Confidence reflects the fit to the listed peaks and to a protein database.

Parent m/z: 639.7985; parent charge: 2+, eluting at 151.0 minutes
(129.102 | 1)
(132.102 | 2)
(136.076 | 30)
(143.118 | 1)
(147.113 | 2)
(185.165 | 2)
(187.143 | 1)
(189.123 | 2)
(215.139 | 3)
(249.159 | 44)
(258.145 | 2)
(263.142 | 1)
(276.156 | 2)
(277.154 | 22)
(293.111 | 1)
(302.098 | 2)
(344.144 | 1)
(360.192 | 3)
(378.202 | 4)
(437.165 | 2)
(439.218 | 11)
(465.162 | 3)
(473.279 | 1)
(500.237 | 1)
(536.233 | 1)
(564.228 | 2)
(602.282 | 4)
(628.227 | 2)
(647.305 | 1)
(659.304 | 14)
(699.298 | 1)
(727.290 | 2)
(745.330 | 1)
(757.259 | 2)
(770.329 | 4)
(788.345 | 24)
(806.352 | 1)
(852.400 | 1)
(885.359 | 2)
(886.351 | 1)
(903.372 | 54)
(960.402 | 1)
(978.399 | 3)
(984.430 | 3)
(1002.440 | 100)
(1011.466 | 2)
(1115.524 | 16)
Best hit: YLVDEGYYEK
Confidence in the match: 99%
Theoretical neutral mass: 1277.5816 Da
Mass error: +0.7 ppm
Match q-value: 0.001
Matched peaks:
y1: 147.113
y2: 276.156
y3: 439.218
y4: 602.282
y5: 659.304
y6: 788.345
y7: 903.372
y8: 1002.440
y9: 1115.524
b2: 277.154
y1-H2O: 129.102
y2-H2O: 258.145
y6-H2O: 770.329
y7-H2O: 885.359
y7-NH3: 886.351
y8-H2O: 984.430
a2: 249.159
YE internal: 293.111
DEG internal: 302.098
VDE internal: 344.144
DEGY internal: 465.162
imm(Y): 136.076

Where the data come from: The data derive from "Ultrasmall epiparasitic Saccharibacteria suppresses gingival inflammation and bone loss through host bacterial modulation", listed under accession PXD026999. The origin of the sample is Schaalia odontolytica. Conditions of this sample: material: cell wall; medium: brain heart infusion (BHI) broth; time: 24 h growth; extract: mutanolysin-released cell wall proteins. Protein cleavage by trypsin. Data acquired on Orbitrap Fusion.